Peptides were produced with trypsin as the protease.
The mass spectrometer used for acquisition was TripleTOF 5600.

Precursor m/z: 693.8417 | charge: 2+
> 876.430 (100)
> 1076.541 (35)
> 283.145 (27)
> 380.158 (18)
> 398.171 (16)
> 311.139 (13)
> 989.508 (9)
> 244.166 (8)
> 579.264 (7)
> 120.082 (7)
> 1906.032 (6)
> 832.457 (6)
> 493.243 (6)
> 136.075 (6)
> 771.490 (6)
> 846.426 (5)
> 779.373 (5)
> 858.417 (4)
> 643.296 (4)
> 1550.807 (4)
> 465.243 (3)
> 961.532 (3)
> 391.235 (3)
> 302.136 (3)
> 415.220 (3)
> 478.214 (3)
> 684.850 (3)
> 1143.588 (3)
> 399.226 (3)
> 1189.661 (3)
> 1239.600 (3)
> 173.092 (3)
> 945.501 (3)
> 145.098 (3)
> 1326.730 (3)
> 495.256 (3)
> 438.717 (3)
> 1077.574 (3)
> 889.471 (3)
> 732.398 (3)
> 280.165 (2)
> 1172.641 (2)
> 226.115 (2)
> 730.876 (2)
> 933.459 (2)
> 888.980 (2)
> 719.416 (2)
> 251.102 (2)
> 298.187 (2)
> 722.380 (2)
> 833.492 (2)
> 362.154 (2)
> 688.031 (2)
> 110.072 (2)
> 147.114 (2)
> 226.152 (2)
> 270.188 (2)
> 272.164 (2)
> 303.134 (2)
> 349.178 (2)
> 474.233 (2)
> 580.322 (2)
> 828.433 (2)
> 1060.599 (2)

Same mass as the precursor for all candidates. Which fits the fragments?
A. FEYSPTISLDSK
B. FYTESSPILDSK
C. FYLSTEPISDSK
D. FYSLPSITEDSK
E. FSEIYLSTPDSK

D
b and y ions with a match: 3 for A, 5 for B, 7 for C, 13 for D and 3 for E.

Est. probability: 0.99
What each peak is:
147.114	y1 +K
349.178	y3 +DS
478.214	y4 +E
579.264	y5 +T
779.373	y7 +SI
876.430	y8 +P
438.717	y8(2+)
989.508	y9 +L
495.256	y9(2+)
1076.541	y10 +S
1239.600	y11 +Y
311.139	b2 +FY
398.171	b3 +S
858.417	y8-18
380.158	b3-18
493.243	b4-18
283.145	a2
684.850	prec-18(2+)
251.102	internal-YS
399.226	internal-PSIT
643.296	internal-PSITED
120.082	immonium F
136.075	immonium Y